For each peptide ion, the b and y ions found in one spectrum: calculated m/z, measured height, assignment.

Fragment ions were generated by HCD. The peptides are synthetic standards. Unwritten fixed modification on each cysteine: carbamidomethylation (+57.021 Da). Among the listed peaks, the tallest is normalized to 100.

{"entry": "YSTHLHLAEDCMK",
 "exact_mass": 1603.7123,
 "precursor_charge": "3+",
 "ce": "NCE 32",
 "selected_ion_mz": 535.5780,
 "m_z": [147.113,251.103,278.153,370.180,426.722,438.184,462.240,502.220,526.762,553.211,558.762,584.275,602.293,627.292,677.816,682.253,721.332,739.352,753.291,852.436,866.375,1003.434,1116.518],
 "intensity": [24,15,10,33,13,25,11,19,6,21,16,6,9,39,51,48,89,32,100,30,46,53,25],
 "assignment": ["y1","b2","y2","b6^2+","b7^2+","y3","b8^2+","y8^2+","b9^2+","y4","y9^2+","b10^2+","b5","y10^2+","y11^2+","y5","y12^2+","b6","y6","b7","y7","y8","y9"]}

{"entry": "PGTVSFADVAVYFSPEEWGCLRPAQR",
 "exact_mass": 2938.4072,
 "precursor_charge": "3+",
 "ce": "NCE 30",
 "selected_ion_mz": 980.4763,
 "m_z": [155.081,175.119,256.129,355.198,442.230,471.267,479.256,572.296,589.298,636.817,660.335,749.865,775.362,793.381,866.915,874.430,945.468,948.446,997.981,1033.499,1044.536,1083.033,1140.547,1143.584,1176.066,1207.599,1249.600,1272.627,1293.116,1342.650],
 "intensity": [24,14,66,26,14,19,1,17,7,8,6,14,26,18,25,7,8,54,47,96,3,58,63,5,82,6,54,3,100,22],
 "assignment": ["b2","y1","b3","b4","b5","y4","y8^2+","y9^2+","b6","y10^2+","b7","y12^2+","b8","y13^2+","y14^2+","b9","b10","y15^2+","y16^2+","y17^2+","b11","y18^2+","y19^2+","y9","y20^2+","b12","y21^2+","y10","y22^2+","y23^2+"]}

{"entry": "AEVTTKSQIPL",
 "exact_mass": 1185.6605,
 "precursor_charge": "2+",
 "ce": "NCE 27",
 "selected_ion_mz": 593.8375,
 "m_z": [132.102,201.087,229.155,300.155,342.239,401.203,558.319,685.424,717.378,786.472,845.436,887.520,958.520,986.588],
 "intensity": [5,14,100,4,2,3,6,2,2,3,11,6,52,3],
 "assignment": ["y1","b2","y2","b3","y3","b4","y10^2+","y6","b7","y7","b8","y8","b9","y9"]}

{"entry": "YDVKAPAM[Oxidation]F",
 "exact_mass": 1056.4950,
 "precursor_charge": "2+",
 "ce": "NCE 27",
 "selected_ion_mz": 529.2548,
 "m_z": [166.086,279.098,313.122,337.679,373.198,378.166,384.159,390.210,446.715,481.212,506.261,552.249,577.298,674.351,680.344,745.388,779.412,892.423,894.439],
 "intensity": [49,80,31,4,11,12,5,2,34,42,7,25,23,4,40,100,74,41,44],
 "assignment": ["y1","b2","y2","b6^2+","b7^2+","b3","y3","y7^2+","b8^2+","y4","b4","y5","b5","b6","y6","b7","y7","b8","y8"]}

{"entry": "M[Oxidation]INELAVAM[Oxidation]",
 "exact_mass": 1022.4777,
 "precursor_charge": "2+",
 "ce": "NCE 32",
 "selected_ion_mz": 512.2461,
 "m_z": [166.053,237.090,261.127,336.159,375.170,504.212,617.296,688.333,763.365,787.402],
 "intensity": [100,50,9,6,4,18,6,9,6,2],
 "assignment": ["y1","y2","b2","y3","b3","b4","b5","b6","y7","b7"]}

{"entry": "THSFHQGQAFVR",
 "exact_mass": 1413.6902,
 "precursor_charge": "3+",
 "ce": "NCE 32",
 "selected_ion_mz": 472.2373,
 "m_z": [175.119,239.114,274.187,305.640,326.146,369.670,398.180,403.219,421.256,462.210,471.749,473.214,492.293,497.728,545.283,588.799,610.273,620.352,657.329,677.373,738.332,795.353,805.432,923.412,942.490,994.449,1089.559,1176.591],
 "intensity": [26,61,13,8,11,11,8,2,24,6,46,8,47,5,4,26,13,22,4,100,1,1,50,1,8,1,1,1],
 "assignment": ["y1","b2","y2","b5^2+","b3","b6^2+","b7^2+","y7^2+","y3","b8^2+","y8^2+","b4","y4","b9^2+","y9^2+","y10^2+","b5","y5","y11^2+","y6","b6","b7","y7","b8","y8","b9","y9","y10"]}

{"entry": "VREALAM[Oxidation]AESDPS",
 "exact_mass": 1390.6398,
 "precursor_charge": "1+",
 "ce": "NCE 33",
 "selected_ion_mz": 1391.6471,
 "m_z": [203.103,385.219,456.257,569.341,987.493,1189.552],
 "intensity": [9,11,6,10,7,100],
 "assignment": ["y2","b3","b4","b5","b9","b11"]}

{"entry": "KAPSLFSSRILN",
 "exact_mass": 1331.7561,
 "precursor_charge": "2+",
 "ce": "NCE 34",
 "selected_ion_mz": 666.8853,
 "m_z": [133.061,200.139,246.145,487.775,497.308,515.330,544.317,567.319,600.859,602.362,602.838,644.377,689.394,836.462,949.547,1036.579,1133.631,1204.668],
 "intensity": [26,25,7,4,2,4,3,86,7,14,7,2,61,91,47,59,100,31],
 "assignment": ["y1","b2","y2","b9^2+","b5","y4","b10^2+","y10^2+","b11^2+","y5","y11^2+","b6","y6","y7","y8","y9","y10","y11"]}

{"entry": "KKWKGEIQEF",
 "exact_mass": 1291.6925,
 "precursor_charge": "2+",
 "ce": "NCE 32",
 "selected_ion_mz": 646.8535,
 "m_z": [166.086,257.197,295.129,423.187,435.763,443.277,499.793,564.314,571.371,757.436,850.430,870.520,998.578,1036.510,1127.621,1164.605],
 "intensity": [100,34,10,15,20,40,54,95,25,33,37,73,75,58,25,30],
 "assignment": ["y1","b2","y2","y3","b7^2+","b3","b8^2+","b9^2+","b4","b6","y7","b7","b8","y8","b9","y9"]}

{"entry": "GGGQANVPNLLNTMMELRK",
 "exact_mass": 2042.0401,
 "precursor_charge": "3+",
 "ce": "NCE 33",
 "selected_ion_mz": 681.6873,
 "m_z": [115.050,147.113,172.072,300.130,371.167,416.298,485.210,511.760,545.341,584.279,676.381,681.865,730.392,779.926,807.422,872.466,908.458,908.469,965.006,1022.512,1135.585,1135.596,1248.680,1362.723,1459.776],
 "intensity": [3,24,6,8,3,3,3,3,3,3,13,34,100,13,16,16,67,67,5,39,18,18,11,4,12],
 "assignment": ["b2","y1","b3","b4","b5","y3","b6","y8^2+","y4","b7","y5","y11^2+","y12^2+","y13^2+","y6","y15^2+","b10","y7","y17^2+","y8","b12","y9","y10","y11","y12"]}

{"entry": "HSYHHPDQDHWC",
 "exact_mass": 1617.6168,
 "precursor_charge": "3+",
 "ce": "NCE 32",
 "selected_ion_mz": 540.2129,
 "m_z": [179.048,225.098,331.643,365.128,388.162,437.683,479.180,502.187,525.220,547.709,559.226,627.755,662.279,741.286,745.272,860.299,957.352,1117.445],
 "intensity": [66,54,28,33,42,6,32,11,100,8,56,53,56,19,6,9,66,36],
 "assignment": ["y1","b2","b5^2+","y2","b3","b7^2+","y7^2+","y3","b4","y8^2+","b9^2+","b10^2+","b5","y11^2+","y5","y6","y7","b9"]}

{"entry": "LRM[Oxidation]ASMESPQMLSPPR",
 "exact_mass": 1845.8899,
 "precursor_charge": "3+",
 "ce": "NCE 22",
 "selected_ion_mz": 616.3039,
 "m_z": [175.119,369.224,418.194,456.257,461.710,463.250,506.766,510.236,569.341,574.265,639.786,696.328,700.381,706.337,739.844,828.440,835.380,922.412,925.492,1147.523],
 "intensity": [4,46,5,57,26,100,11,5,38,31,43,37,36,5,26,15,15,51,31,6],
 "assignment": ["y1","y3","b7^2+","y4","b8^2+","y8^2+","y9^2+","b9^2+","y5","b10^2+","b11^2+","b12^2+","y6","b6","b13^2+","y7","b7","b8","y8","b10"]}